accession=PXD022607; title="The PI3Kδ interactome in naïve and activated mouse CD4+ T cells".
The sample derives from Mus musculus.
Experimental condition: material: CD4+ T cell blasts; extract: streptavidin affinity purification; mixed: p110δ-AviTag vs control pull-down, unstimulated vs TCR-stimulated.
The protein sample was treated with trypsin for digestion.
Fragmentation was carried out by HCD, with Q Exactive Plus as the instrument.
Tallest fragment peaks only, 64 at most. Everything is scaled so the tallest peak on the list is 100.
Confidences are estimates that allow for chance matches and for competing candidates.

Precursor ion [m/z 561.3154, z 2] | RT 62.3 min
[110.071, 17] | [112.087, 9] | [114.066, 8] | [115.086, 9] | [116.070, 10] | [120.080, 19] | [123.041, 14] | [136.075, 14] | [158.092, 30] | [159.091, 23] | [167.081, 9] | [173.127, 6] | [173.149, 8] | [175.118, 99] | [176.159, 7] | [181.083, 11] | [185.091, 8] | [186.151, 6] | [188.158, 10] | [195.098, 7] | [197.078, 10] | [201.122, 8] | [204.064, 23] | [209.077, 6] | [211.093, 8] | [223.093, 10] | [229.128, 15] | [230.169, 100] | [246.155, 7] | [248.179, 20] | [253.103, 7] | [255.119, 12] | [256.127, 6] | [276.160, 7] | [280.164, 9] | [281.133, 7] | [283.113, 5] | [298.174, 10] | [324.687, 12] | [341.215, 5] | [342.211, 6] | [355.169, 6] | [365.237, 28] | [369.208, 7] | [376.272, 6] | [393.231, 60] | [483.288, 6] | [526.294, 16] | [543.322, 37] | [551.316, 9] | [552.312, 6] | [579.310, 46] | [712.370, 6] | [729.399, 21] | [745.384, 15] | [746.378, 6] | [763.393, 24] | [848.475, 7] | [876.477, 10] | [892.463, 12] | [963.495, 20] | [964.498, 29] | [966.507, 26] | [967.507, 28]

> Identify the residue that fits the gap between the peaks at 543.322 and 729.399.
The spacing comes out at 186.077. That corresponds to tryptophan (W), residue mass 186.079.

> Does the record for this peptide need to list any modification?
Yes. Reportable: a TMT 6/10/11-plex tag on the N-terminus.

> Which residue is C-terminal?
Arginine, R.

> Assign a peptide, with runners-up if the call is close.
[TMT6plex]-YWPSLAR
How sure: probable, 95%

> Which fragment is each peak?
112.087,imm(R-17)
136.075,imm(Y)
158.092,y1-17
159.091,imm(W)
167.081,PS-18 internal
173.127,SL-28 internal
175.118,y1
185.091,PS internal
201.122,SL internal
229.128,y2-17
230.169,cleaved tag
246.155,y2
280.164,PSL-18 internal
298.174,PSL internal
342.211,y3-17
365.237,a1
393.231,b1
526.294,y5-17
543.322,y5
551.316,a2
552.312,precursor-18(2+)
579.310,b2
712.370,y6-17
729.399,y6
745.384,b4-18
763.393,b4
876.477,b5

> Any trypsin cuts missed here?
Missed sites: 0.

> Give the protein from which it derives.
Nuclear pore complex protein Nup133 (Nup133, Q8R0G9), residues 185 to 191.

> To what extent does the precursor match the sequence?
The error is -6.2 ppm, given a calculated m/z of 561.3189.